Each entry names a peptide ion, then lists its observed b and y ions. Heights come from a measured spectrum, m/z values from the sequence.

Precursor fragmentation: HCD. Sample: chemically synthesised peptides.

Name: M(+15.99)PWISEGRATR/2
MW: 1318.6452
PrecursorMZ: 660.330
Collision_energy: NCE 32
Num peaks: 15
175.119 100 y(1)
245.095 15 b(2)
280.667 10 y(5)^2+
347.204 20 y(3)
431.175 36 b(3)
445.246 10 y(8)^2+
538.286 62 y(9)^2+
560.326 39 y(5)
573.274 18 b(10)^2+
586.812 73 y(10)^2+
776.401 50 y(7)
889.485 31 y(8)
1075.564 16 y(9)
1145.541 19 b(10)
1172.617 12 y(10)

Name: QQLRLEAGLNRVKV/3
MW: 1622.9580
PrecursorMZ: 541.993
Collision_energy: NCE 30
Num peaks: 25
118.086 40 y(1)
173.128 4 y(3)^2+
246.181 21 y(2)
257.124 13 b(2)
308.200 3 y(5)^2+
364.742 9 y(6)^2+
384.722 5 b(6)^2+
393.253 19 y(7)^2+
428.772 30 y(8)^2+
448.751 7 b(8)^2+
501.351 5 y(4)
526.310 4 b(4)
615.394 51 y(5)
627.886 26 y(11)^2+
640.365 17 b(11)^2+
684.428 100 y(12)^2+
689.899 31 b(12)^2+
728.478 14 y(6)
748.457 34 y(13)^2+
753.947 40 b(13)^2+
768.436 16 b(6)
785.499 38 y(7)
839.473 5 b(7)
856.536 33 y(8)
896.495 10 b(8)

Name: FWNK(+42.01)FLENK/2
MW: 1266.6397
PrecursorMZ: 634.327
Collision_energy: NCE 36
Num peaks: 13
147.113 25 y(1)
261.156 94 y(2)
334.155 65 b(2)
390.198 48 y(3)
448.198 14 b(3)
503.282 56 y(4)
561.274 1 b(8)^2+
618.303 19 b(4)
650.351 68 y(5)
765.372 5 b(5)
820.456 45 y(6)
934.499 100 y(7)
1120.579 13 y(8)

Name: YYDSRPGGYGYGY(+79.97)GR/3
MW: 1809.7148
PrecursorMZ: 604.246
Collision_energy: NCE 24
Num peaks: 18
327.134 8 b(2)
348.131 2 y(5)^2+
376.642 2 y(6)^2+
442.161 2 b(3)
530.230 1 b(9)^2+
532.192 7 y(4)
558.741 2 b(10)^2+
563.721 4 y(10)^2+
641.772 2 y(11)^2+
685.294 21 b(5)
695.255 2 y(5)
742.801 100 y(13)^2+
752.276 3 y(6)
824.333 32 y(14)^2+
896.390 1 b(8)
1059.453 2 b(9)
1116.474 2 b(10)
1126.435 1 y(10)

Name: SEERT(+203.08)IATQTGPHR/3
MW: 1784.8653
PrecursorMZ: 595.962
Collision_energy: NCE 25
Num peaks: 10
175.119 35 y(1)
284.154 13 y(5)^2+
348.183 13 y(6)^2+
398.707 33 y(7)^2+
409.231 14 y(3)
466.252 68 y(4)
567.300 100 y(5)
695.358 50 y(6)
785.403 43 y(12)^2+
796.406 49 y(7)

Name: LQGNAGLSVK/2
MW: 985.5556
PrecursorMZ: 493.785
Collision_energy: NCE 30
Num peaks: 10
147.113 35 y(1)
242.150 30 b(2)
246.181 9 y(2)
299.171 4 b(3)
333.213 7 y(3)
503.319 10 y(5)
574.356 5 y(6)
688.399 4 y(7)
745.420 100 y(8)
873.479 9 y(9)